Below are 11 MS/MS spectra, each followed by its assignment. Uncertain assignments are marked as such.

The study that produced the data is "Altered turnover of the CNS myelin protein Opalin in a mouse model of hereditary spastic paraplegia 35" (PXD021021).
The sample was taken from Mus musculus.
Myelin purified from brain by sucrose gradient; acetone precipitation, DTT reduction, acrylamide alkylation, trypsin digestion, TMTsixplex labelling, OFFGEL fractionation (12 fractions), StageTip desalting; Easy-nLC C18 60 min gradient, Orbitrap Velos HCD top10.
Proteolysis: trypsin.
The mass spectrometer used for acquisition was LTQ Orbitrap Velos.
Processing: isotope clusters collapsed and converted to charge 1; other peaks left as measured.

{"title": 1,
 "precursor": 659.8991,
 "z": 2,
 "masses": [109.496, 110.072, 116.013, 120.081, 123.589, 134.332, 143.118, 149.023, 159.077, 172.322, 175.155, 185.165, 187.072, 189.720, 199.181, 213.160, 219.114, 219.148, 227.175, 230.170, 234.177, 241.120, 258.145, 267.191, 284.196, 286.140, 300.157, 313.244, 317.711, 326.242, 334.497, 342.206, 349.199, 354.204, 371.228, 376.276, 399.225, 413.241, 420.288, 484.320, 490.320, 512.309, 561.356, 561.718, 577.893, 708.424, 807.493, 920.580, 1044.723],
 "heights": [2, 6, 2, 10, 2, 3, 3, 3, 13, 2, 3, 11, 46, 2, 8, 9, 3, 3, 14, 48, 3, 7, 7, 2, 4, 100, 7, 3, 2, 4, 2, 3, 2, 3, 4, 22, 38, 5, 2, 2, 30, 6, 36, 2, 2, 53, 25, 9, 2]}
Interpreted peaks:
376.276	y1 +K[+229.1629]
490.320	y2 +N
561.356	y3 +A
708.424	y4 +F
807.493	y5 +V
920.580	y6 +L
187.072	b2 +DA
286.140	b3 +V
399.225	b4 +L
512.309	b5 +L
159.077	a2
258.145	a3
371.228	a4
185.165	internal VL-CO
199.181	internal LL-CO
213.160	internal VL
219.114	internal FA
227.175	internal LL
284.196	internal AVL
326.242	internal VLL
120.081	immonium F
230.170	whole tag
Possible identities: {"DAVLLVFANK[+229.1629]": "99%"}
Precursor mass error: -1.7 ppm
Bonds covered: 8 of 9
Measured neutral mass: 1317.784 Da

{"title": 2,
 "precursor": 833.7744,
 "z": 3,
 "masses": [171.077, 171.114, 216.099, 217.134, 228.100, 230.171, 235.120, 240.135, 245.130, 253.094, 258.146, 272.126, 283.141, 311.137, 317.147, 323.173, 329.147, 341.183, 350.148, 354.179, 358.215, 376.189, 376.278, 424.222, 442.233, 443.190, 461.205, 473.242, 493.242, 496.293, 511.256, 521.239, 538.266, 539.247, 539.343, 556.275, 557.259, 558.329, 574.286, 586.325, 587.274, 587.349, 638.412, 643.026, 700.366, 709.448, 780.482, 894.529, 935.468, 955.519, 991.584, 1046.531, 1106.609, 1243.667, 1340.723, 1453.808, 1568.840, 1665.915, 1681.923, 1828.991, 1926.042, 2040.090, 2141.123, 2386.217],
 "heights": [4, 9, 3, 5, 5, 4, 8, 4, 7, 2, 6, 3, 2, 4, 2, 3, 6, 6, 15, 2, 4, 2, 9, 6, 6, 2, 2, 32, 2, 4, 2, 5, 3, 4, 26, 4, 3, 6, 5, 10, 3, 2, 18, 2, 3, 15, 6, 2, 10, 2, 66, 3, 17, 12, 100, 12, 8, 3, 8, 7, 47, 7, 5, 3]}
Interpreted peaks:
376.278	y1 +K[+229.1629]
539.343	y2 +Y
638.412	y3 +V
709.448	y4 +A
780.482	y5 +A
894.529	y6 +N
991.584	y7 +P
496.293	y7++
1106.609	y8 +D
1243.667	y9 +H
1340.723	y10 +P
1453.808	y11 +I
1568.840	y12 +D
1681.923	y13 +L
1828.991	y14 +F
1926.042	y15 +P
2040.090	y16 +N
2141.123	y17 +T
2386.217	y20 +GST
171.114	b2 +IG
258.146	b3 +S
574.286	b6 +TTN
1046.531	b10
240.135	b3-H2O
341.183	b4-H2O
442.233	b5-H2O
556.275	b6-H2O
557.259	b6-NH3
216.099	internal TN
217.134	internal PF-CO
235.120	internal PH
245.130	internal PF
253.094	internal HD
283.141	internal PNA
317.147	internal TTN
350.148	internal PHD
354.179	internal PNAA
358.215	internal PFL
376.189	internal FLD
473.242	internal PFLD
586.325	internal PFLDI
230.171	whole tag
Possible identities: {"IGSTTNPFLDIPHDPNAAVYK[+229.1629]": "99%"}
Precursor mass error: +0.2 ppm
Bonds covered: 20 of 20
Protein's organism: Mus musculus
Measured neutral mass: 2498.301 Da

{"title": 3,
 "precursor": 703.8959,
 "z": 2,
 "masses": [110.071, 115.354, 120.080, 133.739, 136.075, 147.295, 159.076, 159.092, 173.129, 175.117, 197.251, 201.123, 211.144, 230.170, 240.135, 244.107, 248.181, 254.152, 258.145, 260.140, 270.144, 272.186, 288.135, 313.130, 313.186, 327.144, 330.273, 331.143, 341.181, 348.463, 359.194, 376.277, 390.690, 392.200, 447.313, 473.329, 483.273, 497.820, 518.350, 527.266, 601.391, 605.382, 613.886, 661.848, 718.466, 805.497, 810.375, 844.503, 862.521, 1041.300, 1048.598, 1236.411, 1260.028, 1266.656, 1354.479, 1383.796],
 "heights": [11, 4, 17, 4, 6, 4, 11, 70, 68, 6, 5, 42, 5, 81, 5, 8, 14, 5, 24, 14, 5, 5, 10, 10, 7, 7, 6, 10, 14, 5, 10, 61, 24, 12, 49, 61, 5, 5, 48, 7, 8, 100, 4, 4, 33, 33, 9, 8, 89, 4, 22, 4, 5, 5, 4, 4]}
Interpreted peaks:
376.277	y1 +K[+229.1629]
447.313	y2 +A
518.350	y3 +A
605.382	y4 +S
718.466	y5 +L
805.497	y6 +S
862.521	y7 +G
1048.598	y8 +W
201.123	b2 +SL
258.145	b3 +G
359.194	b4 +T
844.503	y7-H2O
240.135	b3-H2O
341.181	b4-H2O
527.266	b5-H2O
173.129	a2
159.076	internal GT
244.107	internal WG
260.140	internal TW-CO
288.135	internal TW
313.130	internal WGS-H2O
331.143	internal WGS
159.092	immonium W
230.170	whole tag
Possible identities: {"SLGTWGSLSAAK[+229.1629]": "99%"}
Precursor mass error: +0.3 ppm
Bonds covered: 10 of 11
Protein's organism: Mus musculus
Measured neutral mass: 1405.777 Da

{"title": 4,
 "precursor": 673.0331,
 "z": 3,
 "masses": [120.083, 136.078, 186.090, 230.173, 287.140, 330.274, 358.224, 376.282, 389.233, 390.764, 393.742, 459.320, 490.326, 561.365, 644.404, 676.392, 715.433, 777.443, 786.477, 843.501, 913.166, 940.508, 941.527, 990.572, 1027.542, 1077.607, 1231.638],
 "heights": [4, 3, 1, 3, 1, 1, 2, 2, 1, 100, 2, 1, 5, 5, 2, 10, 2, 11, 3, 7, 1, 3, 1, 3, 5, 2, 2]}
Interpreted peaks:
376.282	y1 +K[+229.1629]
490.326	y2 +N
561.365	y3 +A
676.392	y4 +D
777.443	y5 +T
940.508	y6 +Y
1027.542	y7 +S
1231.638	y9 +GF
459.320	b2 +K[+229.1629]T
644.404	b4 +GQ
358.224	b5++ +A
786.477	b6 +A
393.742	b6++
843.501	b7 +G
990.572	b8 +F
1077.607	b9 +S
330.274	a1
186.090	internal GQ
287.140	internal TGQ
120.083	immonium F
136.078	immonium Y
230.173	whole tag
Possible identities: {"K[+229.1629]TGQAAGFSYTDANK[+229.1629]": "90%", "[+229.1629]-KTGQAAGFSYTDANK[+229.1629]": "5%"}
The site of the modification is ambiguous.
Precursor mass error: +4.6 ppm
Bonds covered: 12 of 14
Protein's organism: Mus musculus
Measured neutral mass: 2016.077 Da

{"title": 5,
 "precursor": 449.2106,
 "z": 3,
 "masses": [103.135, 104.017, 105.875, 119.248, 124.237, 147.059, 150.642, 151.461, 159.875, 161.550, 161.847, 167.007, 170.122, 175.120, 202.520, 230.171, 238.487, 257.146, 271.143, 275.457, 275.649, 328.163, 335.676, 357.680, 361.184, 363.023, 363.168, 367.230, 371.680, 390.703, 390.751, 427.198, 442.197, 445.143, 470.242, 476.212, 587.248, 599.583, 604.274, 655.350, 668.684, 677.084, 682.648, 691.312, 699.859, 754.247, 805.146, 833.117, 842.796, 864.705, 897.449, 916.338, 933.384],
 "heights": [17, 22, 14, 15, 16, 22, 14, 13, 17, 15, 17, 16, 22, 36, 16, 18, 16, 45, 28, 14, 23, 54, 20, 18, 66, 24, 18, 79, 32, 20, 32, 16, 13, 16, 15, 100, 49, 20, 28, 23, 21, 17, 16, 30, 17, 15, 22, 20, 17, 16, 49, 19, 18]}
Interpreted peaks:
175.120	y1 +R
361.184	y3 +GE
476.212	y4 +N[+0.9840]
604.274	y5 +Q
691.312	y6 +S
367.230	b1 +[+229.1629]-H
271.143	b2++ +C[+71.0371]
328.163	b3++ +N
371.680	b4++ +S
587.248	y5-NH3
363.168	b4-NH3++
427.198	b5-NH3++
230.171	whole tag
Possible identities: {"[+229.1629]-HC[+71.0371]NSQN[+0.9840]GER": "98%"}
Precursor mass error: +4.2 ppm
Bonds covered: 7 of 8
Protein's organism: Mus musculus
Measured neutral mass: 1344.610 Da

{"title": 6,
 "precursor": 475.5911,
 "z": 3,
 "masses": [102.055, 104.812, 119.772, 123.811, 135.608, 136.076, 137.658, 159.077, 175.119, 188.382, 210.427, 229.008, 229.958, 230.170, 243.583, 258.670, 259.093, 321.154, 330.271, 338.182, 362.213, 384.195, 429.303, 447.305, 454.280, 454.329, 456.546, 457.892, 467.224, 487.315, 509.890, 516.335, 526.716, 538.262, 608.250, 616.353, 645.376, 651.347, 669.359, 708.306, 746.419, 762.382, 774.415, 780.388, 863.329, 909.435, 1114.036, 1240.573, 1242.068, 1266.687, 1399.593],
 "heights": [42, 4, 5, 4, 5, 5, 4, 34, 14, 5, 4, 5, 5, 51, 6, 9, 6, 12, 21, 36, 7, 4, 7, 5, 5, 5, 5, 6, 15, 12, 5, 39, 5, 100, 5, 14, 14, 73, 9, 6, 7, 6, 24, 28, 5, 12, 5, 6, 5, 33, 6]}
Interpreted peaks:
175.119	y1 +R
338.182	y2 +Y
467.224	y3 +E
538.262	y4 +A
651.347	y5 +I
780.388	y6 +E
909.435	y7 +E
1266.687	y8 +K[+229.1629]
669.359	y9++ +A
159.077	b2 +SA
516.335	b3 +K[+229.1629]
258.670	b3++
645.376	b4 +E
774.415	b5 +E
321.154	y2-NH3
762.382	y6-H2O
746.419	a5
259.093	internal EE
429.303	internal AK[+229.1629]
616.353	internal K[+229.1629]EE
102.055	immonium E
136.076	immonium Y
230.170	whole tag
Possible identities: {"SAK[+229.1629]EEIAEYR": "99%"}
Precursor mass error: +0.3 ppm
Bonds covered: 9 of 9
Protein's organism: Mus musculus
Measured neutral mass: 1423.751 Da

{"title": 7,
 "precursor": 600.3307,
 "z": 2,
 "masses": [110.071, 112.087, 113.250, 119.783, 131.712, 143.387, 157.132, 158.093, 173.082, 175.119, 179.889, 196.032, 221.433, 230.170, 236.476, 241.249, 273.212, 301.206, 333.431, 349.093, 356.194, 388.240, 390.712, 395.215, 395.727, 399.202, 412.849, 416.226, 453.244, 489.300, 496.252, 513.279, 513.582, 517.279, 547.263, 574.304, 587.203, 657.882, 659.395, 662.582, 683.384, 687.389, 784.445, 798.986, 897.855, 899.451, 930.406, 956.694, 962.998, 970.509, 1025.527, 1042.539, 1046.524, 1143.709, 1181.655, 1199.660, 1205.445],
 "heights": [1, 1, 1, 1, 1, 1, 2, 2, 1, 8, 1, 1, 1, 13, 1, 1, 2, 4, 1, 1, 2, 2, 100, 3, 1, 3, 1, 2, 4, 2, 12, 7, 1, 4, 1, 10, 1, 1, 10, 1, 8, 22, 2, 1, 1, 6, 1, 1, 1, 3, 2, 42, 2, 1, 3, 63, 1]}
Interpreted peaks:
175.119	y1 +R
416.226	y4 +PGS
513.279	y5 +P
683.384	y7 +GL
899.451	y9 +SE
301.206	b1 +[+229.1629]-A
388.240	b2 +S
517.279	b3 +E
574.304	b4 +G
687.389	b5 +L
784.445	b6 +P
158.093	y1-NH3
399.202	y4-NH3
496.252	y5-NH3
273.212	a1
659.395	a5
1199.660	precursor
112.087	immonium R-NH3
230.170	whole tag
Possible identities: {"[+229.1629]-ASEGLPPGSR": "99%"}
Precursor mass error: -3.4 ppm
Bonds covered: 7 of 9
Protein's organism: Mus musculus
Measured neutral mass: 1198.647 Da
Cleavage: one end was not made by the enzyme

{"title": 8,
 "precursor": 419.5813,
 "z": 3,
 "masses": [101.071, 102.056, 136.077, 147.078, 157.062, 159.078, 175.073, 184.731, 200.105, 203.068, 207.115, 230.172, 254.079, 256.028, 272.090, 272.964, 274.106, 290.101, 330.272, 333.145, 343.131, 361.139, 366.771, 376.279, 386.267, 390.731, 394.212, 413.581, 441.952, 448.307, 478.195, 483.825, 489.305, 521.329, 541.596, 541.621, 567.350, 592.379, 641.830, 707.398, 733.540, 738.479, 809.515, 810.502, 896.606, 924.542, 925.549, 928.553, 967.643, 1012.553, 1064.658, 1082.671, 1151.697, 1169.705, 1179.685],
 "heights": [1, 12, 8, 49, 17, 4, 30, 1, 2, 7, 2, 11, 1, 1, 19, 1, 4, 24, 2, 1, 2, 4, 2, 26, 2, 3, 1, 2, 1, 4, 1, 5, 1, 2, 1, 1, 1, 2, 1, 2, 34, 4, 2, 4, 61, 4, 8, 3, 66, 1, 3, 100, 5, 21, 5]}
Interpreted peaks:
376.279	y1 +K[+229.1629]
733.540	y2 +K[+229.1629]
896.606	y3 +Y
967.643	y4 +A
1082.671	y5 +D
1169.705	y6 +S
175.073	b2 +SS
290.101	b3 +D
361.139	b4 +A
1064.658	y5-H2O
1151.697	y6-H2O
157.062	b2-H2O
272.090	b3-H2O
343.131	b4-H2O
147.078	a2
333.145	a4
413.581	precursor-H2O+++
203.068	internal SD
274.106	internal SDA
707.398	internal DAYK[+229.1629]
136.077	immonium Y
230.172	whole tag
Possible identities: {"SSDAYK[+229.1629]K[+229.1629]": "98%"}
Precursor mass error: +3.4 ppm
Bonds covered: 6 of 6
Protein's organism: Mus musculus
Measured neutral mass: 1255.722 Da

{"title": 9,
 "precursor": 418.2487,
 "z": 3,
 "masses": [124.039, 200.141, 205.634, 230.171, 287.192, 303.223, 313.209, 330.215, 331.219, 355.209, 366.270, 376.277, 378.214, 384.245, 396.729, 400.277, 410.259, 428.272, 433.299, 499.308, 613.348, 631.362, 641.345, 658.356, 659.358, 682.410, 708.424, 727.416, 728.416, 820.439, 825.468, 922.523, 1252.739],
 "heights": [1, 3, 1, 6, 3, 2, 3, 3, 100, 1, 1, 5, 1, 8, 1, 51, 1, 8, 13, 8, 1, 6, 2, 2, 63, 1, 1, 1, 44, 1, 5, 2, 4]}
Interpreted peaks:
376.277	y1 +K[+229.1629]
433.299	y2 +G
631.362	y4 +SQ[-17.0265]
728.416	y5 +P
825.468	y6 +P
922.523	y7 +P
331.219	b1 +[+229.1629]-T
428.272	b2 +P
820.439	b6
613.348	y4-H2O
410.259	b2-H2O
303.223	a1
400.277	a2
1252.739	precursor
230.171	whole tag
Possible identities: {"[+229.1629]-TPPPSQ[-17.0265]GK[+229.1629]": "75%"}
Measured neutral mass: 1251.724 Da

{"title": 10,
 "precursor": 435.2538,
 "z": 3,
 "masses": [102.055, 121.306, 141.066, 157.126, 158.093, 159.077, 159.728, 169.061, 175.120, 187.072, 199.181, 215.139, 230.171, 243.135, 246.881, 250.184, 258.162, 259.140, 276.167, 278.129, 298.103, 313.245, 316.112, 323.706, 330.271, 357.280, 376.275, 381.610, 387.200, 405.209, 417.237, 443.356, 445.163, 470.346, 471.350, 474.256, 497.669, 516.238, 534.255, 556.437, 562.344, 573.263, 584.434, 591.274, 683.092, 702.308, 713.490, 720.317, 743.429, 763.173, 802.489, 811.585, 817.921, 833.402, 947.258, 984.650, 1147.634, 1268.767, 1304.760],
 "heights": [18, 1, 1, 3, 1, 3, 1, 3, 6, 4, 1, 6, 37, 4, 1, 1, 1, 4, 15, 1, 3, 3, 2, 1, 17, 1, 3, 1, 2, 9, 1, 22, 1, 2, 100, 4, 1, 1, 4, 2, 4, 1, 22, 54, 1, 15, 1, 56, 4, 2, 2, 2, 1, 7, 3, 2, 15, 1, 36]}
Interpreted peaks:
175.120	y1 +R
276.167	y2 +T
405.209	y3 +E
534.255	y4 +E
591.274	y5 +G
720.317	y6 +E
833.402	y7 +L
471.350	b2 +K[+229.1629]L
584.434	b3 +L
158.093	y1-NH3
259.140	y2-NH3
387.200	y3-H2O
516.238	y4-H2O
573.263	y5-H2O
702.308	y6-H2O
330.271	a1
443.356	a2
556.437	a3
159.077	internal EG-CO
169.061	internal EG-H2O
187.072	internal EG
215.139	internal LE-CO
243.135	internal LE
298.103	internal EGE-H2O
316.112	internal EGE
102.055	immonium E
230.171	whole tag
Possible identities: {"K[+229.1629]LLEGEETR": "95%"}
Precursor mass error: +3.8 ppm
Bonds covered: 7 of 8
Measured neutral mass: 1302.740 Da

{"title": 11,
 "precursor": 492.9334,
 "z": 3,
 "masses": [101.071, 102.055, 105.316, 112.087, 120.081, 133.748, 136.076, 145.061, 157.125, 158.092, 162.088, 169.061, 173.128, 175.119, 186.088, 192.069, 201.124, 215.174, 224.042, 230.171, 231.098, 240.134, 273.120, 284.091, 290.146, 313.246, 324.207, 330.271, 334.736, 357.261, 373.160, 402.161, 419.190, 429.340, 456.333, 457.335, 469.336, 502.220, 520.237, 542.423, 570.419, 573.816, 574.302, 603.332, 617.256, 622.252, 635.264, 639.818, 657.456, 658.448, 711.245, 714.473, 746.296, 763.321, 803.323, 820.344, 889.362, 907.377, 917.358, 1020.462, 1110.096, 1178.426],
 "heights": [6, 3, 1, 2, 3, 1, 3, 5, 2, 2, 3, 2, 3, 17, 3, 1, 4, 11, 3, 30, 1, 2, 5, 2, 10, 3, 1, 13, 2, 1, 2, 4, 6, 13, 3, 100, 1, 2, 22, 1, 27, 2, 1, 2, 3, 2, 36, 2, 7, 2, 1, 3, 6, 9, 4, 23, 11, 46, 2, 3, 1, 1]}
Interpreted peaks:
175.119	y1 +R
290.146	y2 +D
419.190	y3 +E
520.237	y4 +T
635.264	y5 +D
763.321	y6 +Q
820.344	y7 +G
907.377	y8 +S
1020.462	y9 +L
457.335	b2 +K[+229.1629]V
570.419	b3 +L
657.456	b4 +S
714.473	b5 +G
158.092	y1-NH3
273.120	y2-NH3
402.161	y3-NH3
617.256	y5-H2O
746.296	y6-NH3
373.160	y6-H2O++
803.323	y7-NH3
889.362	y8-H2O
330.271	a1
429.340	a2
542.423	a3
145.061	internal SG
173.128	internal LS-CO
186.088	internal GQ
201.124	internal LS
231.098	internal TE
101.071	immonium Q
102.055	immonium E
112.087	immonium R-NH3
230.171	whole tag
Possible identities: {"K[+229.1629]VLSGQDTEDR": "90%", "[+229.1629]-KVLSGQDTEDR": "5%"}
The site of the modification is ambiguous.
Precursor mass error: +0.1 ppm
Bonds covered: 9 of 10
Protein's organism: Mus musculus
Measured neutral mass: 1475.778 Da